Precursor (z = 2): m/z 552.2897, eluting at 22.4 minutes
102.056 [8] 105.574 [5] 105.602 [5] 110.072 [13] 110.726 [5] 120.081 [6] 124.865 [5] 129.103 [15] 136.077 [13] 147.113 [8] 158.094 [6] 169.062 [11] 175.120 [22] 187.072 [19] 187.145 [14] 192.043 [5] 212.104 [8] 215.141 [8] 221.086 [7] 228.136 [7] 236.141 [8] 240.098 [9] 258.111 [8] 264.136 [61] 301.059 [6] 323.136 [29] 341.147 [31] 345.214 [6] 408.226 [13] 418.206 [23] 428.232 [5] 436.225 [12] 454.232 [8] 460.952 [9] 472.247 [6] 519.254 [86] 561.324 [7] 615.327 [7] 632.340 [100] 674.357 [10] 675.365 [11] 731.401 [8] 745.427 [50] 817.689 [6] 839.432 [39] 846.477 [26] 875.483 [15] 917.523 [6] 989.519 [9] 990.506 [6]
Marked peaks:
a1: 102.056
y1-NH3: 158.094
b2-H2O: 169.062
y1: 175.120
b2: 187.072
int. TL-CO: 187.145
int. TL: 215.141
b3-H2O: 240.098
b3: 258.111
b4-H2O: 341.147
y4: 418.206
b5-H2O: 454.232
b5: 472.247
y5: 519.254
y6: 632.340
y7: 745.427
y8: 846.477
y9: 917.523
Proposed peptide: EGATLITGGER
Certainty: 0.99
Other contenders: none
Formula: C45H78N14O18; Intensity explained: 54%; Source protein: Potassium-activated aldehyde dehydrogenase, mitochondrial (ALD4, P46367); Protein positions: 385-395; Taxon: Saccharomyces cerevisiae; Observed mass: 1102.565 Da

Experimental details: Sample source (organism): Saccharomyces cerevisiae. Recorded for this sample: material: mitochondria; genotype: wild type; method: Orbitrap Exploris 480, DDA positive mode. Enzymatic digestion was performed using trypsin. Fragmentation used: HCD.